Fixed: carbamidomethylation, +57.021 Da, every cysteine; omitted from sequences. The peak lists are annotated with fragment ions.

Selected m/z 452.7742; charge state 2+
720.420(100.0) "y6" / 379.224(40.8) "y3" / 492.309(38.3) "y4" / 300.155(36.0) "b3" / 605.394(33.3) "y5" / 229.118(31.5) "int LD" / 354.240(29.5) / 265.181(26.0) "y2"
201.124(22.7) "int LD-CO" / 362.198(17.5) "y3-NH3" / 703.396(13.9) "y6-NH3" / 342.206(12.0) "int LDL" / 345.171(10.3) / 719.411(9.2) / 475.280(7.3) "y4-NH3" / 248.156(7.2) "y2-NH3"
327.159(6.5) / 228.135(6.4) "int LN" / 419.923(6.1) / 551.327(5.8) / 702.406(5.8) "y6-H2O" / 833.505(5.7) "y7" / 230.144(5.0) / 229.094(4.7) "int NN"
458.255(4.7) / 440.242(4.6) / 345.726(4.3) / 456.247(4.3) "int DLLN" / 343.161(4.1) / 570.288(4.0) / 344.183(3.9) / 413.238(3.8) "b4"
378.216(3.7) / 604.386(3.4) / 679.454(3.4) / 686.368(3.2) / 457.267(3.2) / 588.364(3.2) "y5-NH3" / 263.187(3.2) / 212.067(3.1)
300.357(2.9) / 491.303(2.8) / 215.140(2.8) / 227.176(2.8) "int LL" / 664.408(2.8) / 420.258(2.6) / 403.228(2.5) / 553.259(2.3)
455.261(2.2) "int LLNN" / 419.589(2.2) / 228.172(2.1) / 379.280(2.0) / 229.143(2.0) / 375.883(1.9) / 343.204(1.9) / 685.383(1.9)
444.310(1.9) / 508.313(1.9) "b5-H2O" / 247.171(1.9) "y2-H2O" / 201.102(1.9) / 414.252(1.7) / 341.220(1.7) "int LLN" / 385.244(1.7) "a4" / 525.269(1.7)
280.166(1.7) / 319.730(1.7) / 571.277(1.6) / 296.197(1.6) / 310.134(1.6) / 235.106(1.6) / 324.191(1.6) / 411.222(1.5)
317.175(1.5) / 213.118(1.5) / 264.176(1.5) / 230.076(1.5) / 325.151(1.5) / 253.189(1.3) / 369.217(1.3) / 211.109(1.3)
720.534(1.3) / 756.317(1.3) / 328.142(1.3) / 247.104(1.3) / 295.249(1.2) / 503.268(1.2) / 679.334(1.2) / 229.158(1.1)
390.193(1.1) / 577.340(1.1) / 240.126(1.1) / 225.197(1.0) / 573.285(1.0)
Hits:
1. ALDLLNNK(+4) [0.99]
PTMs: a SILAC label on K8
Chemical formula: C39H65[2H]4N11O13
Bond coverage: 6 of 7
Protein match: HEAT repeat-containing protein 1 (HEATR1, Q9H583)
Location: 1619-1626
Precursor neutral mass: 903.534 Da
Order taken from the database: N7-K8

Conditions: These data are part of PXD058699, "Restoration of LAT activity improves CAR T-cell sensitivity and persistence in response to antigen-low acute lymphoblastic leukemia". The sample was obtained from Homo sapiens. Sample details: strain: Jurkat (CD22BBz CAR clone) co-incubated with NALM6; material: cells; time: 15 min co-incubation; extract: phosphopeptides (TiO2 and Fe-NTA enrichment); fraction: high pH fraction 6. Cleavage enzyme: trypsin. The fragmentation method was HCD, and the measurements were made on Q Exactive HF-X.